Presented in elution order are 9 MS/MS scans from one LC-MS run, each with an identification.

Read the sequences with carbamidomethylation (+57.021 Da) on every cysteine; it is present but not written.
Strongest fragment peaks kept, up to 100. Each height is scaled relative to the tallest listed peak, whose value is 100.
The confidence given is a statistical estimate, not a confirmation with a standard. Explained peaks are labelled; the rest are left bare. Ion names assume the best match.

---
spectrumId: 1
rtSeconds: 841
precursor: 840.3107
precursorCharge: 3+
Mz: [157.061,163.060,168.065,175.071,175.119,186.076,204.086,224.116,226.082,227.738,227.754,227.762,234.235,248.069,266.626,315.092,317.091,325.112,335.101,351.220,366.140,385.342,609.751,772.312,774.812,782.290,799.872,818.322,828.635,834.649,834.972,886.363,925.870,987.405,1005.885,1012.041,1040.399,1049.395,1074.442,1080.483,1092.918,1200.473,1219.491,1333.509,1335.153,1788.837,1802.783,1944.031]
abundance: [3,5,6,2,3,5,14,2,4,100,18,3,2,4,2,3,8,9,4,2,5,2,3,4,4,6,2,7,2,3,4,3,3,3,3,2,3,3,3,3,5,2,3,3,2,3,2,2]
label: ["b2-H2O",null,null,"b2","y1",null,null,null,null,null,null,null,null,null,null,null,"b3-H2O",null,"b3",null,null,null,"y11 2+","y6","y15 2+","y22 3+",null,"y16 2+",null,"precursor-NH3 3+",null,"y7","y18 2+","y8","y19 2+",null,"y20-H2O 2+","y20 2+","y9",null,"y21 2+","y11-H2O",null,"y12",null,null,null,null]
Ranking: {"SSCSSCSQSGSADGSSTNGCNHER": "confident"}
Order taken from the database: S7-Q8, G10-A12, G14-S15, G19-E23

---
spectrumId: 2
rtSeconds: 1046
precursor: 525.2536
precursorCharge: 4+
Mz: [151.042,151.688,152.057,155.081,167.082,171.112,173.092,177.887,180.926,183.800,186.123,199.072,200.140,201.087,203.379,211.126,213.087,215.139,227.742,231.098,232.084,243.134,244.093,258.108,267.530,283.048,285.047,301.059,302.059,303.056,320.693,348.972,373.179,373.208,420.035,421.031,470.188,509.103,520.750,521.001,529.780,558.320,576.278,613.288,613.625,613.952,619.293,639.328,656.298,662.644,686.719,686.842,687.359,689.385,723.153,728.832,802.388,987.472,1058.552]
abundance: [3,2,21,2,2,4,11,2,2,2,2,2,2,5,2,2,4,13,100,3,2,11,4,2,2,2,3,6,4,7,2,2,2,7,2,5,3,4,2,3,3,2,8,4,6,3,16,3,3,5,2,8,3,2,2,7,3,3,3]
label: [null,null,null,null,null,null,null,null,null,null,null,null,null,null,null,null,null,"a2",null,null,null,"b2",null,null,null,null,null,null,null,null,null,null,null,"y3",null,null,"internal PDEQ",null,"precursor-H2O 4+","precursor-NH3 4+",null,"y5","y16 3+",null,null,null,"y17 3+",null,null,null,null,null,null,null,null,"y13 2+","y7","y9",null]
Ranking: {"LEEAAKPDEQGQDEGKPEK": "probable"}
Order taken from the database: L1-E2, A4-K6, P7-Q10, G11-Q12, D13-E14, G15-K16, P17-K19

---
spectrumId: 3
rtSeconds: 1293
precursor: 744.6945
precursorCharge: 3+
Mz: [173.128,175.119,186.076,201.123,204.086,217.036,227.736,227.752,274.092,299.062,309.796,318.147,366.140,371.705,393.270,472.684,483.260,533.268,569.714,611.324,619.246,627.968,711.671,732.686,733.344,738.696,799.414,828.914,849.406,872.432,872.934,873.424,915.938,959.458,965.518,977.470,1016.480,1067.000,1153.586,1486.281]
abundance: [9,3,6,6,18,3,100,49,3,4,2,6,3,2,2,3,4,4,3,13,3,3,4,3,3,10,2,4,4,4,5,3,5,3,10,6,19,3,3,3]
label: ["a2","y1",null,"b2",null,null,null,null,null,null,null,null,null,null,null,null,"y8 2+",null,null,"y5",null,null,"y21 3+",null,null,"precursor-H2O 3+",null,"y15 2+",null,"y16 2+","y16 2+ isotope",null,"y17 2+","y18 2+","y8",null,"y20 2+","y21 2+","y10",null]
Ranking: {"VTGGSSSSSSELSTPEKPPNQR": "probable"}
Order taken from the database: S8-L12, S13-T14, P15-K17, P18-Q21

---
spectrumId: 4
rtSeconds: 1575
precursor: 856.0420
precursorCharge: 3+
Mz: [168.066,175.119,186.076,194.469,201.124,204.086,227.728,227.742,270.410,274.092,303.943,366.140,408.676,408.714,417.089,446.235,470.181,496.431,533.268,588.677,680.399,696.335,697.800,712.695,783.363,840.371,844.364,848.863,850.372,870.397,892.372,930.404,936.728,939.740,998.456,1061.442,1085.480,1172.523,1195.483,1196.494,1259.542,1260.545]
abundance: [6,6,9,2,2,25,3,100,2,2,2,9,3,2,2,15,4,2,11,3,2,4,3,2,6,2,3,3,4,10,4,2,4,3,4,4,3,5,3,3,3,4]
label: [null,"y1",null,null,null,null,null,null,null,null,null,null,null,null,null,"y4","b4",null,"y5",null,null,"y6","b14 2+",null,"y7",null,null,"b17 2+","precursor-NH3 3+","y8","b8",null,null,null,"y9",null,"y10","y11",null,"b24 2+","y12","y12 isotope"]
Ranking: {"SNMHFTSSSTGGLSSSQSSYSPSSR": "confident"}
Order taken from the database: S1-H4, F5-S8, S9-L13, P22-S24

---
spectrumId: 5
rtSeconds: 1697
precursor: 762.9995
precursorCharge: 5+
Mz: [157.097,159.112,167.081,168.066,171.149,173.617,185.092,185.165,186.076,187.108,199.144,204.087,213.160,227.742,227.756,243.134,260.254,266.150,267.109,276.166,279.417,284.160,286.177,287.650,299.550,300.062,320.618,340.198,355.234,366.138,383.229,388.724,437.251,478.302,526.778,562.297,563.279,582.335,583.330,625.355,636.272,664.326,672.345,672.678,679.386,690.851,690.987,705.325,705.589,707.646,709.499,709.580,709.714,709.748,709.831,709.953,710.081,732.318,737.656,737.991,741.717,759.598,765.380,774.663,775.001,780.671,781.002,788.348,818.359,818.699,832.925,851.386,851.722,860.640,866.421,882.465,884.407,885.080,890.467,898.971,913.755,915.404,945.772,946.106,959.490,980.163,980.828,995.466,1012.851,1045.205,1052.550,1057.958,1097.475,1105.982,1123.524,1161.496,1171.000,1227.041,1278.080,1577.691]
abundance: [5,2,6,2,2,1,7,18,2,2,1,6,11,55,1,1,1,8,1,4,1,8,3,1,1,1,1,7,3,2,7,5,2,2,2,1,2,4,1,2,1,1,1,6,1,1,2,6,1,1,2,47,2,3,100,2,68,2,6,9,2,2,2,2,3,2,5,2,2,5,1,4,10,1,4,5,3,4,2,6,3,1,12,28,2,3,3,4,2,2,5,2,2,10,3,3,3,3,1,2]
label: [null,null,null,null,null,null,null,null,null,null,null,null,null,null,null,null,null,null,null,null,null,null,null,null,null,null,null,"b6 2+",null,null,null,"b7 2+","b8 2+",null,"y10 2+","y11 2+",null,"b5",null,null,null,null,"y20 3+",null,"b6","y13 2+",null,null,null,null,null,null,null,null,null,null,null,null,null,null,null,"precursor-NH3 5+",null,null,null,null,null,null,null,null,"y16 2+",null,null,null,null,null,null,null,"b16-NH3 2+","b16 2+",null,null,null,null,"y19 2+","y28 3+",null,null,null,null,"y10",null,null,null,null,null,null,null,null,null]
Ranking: {"TNRPLPPPPSQRPTEQPPGVGQVQEAPSIGVNNSHK": "probable"}
Order taken from the database: T1-L5, P9-Q16, P18-V20, G21-V23, Q24-E25, P27-K36
Probably co-isolated: VIPSVVIEPASNHEGEEHQETTTGTETR (4+), giving b2 213.160, y2 276.166, y5 563.279, y6 664.326, y8 866.421, y9 995.466, y10 1123.524

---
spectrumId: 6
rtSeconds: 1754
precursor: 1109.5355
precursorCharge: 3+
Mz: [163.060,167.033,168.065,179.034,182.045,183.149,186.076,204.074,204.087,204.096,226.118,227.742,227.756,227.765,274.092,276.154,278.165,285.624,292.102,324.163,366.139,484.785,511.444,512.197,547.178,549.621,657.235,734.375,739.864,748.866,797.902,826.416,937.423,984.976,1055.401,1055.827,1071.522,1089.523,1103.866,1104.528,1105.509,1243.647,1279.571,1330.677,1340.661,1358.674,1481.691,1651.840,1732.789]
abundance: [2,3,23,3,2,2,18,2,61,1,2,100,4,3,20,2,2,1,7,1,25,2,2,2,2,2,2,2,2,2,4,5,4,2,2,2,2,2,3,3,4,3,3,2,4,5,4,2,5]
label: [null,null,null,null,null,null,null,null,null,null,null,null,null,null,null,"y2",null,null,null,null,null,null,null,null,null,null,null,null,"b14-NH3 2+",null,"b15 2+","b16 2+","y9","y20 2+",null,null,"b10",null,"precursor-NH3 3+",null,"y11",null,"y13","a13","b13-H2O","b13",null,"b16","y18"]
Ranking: {"RLAEAPSCSVSISHVGPIADSSPAGSSSQSQEK": "probable"}
Order taken from the database: R1-V10, S11-S13, H14-V15, P17-D20, P23-A24, G25-Q31, E32-K33

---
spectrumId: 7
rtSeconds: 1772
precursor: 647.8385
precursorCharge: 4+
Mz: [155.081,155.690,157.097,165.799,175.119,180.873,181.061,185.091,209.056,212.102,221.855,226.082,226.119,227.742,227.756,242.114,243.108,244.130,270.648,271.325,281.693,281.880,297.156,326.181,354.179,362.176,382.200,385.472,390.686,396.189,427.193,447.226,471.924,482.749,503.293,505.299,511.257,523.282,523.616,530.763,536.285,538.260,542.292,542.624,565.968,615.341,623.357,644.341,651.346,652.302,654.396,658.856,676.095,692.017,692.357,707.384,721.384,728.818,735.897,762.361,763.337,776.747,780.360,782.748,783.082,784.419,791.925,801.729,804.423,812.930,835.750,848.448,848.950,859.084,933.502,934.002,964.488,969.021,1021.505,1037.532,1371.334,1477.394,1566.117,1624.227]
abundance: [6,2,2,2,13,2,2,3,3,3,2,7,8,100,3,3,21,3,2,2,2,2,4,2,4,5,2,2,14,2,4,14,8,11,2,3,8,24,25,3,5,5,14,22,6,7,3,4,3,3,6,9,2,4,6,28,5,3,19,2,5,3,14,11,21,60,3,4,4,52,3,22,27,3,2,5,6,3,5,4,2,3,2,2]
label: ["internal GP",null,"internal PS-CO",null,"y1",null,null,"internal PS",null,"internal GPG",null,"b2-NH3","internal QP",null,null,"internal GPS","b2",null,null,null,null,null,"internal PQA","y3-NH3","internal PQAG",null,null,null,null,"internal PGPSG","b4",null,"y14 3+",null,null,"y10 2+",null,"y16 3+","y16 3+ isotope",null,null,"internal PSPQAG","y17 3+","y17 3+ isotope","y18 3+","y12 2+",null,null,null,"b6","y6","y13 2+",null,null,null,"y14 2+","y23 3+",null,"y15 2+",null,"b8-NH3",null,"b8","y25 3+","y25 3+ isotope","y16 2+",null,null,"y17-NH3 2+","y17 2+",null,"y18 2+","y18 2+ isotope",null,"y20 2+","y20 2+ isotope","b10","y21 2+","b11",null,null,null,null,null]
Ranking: {"NQPSPQAGLAGPGPSGYGAARPTIPAR": "confident"}
Order taken from the database: N1-Q2, P3-S4, P5-Q6, G16-Y17, G18-R21, P22-A26

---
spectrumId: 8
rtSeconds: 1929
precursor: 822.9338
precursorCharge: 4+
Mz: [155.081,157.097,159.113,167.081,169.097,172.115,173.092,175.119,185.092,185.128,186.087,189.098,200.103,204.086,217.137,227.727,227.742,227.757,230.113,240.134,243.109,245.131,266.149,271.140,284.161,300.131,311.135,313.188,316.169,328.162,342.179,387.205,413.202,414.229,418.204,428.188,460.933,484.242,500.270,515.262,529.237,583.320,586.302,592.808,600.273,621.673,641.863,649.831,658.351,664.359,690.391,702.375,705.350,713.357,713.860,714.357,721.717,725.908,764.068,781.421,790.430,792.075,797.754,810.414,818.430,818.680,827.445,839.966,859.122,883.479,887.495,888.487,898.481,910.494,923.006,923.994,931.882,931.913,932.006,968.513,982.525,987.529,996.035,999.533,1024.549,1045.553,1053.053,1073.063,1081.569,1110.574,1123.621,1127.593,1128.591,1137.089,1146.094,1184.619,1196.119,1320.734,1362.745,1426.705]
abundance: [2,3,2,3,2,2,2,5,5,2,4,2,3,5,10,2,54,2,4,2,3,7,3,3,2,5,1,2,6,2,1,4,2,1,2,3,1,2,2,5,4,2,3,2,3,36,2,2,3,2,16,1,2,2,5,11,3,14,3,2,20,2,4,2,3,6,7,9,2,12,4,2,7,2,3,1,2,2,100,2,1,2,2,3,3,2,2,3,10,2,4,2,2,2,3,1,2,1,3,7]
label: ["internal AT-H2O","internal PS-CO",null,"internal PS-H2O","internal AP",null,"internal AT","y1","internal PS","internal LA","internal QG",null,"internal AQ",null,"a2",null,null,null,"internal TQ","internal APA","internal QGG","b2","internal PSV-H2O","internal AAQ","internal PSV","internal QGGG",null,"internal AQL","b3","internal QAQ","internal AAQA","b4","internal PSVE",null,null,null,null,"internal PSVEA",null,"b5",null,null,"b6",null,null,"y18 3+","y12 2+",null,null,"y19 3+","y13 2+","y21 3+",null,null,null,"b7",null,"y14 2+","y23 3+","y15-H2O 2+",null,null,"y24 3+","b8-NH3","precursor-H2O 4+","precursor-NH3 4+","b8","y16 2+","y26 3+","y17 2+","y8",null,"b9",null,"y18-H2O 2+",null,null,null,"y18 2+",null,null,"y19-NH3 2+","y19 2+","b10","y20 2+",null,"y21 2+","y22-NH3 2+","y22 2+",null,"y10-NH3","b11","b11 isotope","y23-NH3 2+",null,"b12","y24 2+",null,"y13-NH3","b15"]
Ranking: {"MLAAQAQLATQGGGQPSVEAPAAPRPTATQLTR": "confident"}
Order taken from the database: M1-L2, V18-E19, A22-R25, P26-T32

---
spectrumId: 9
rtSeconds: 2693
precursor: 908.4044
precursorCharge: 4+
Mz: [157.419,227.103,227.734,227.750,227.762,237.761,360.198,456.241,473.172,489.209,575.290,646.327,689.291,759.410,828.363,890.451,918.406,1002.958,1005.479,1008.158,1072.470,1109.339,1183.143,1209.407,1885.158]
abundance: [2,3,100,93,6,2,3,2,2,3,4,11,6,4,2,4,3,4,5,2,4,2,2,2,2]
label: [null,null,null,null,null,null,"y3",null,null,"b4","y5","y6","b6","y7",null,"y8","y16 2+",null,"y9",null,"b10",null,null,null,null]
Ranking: {"CSLQAEPGQTPESQGGPAPEMDNLMDMLANTQGR": "probable"}
Order taken from the database: C1-Q4, A5-E6, P7-T10, P11-A18, P19-M25, N30-T31, Q32-R34

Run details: Protease used: trypsin. Spectra were acquired by HCD fragmentation.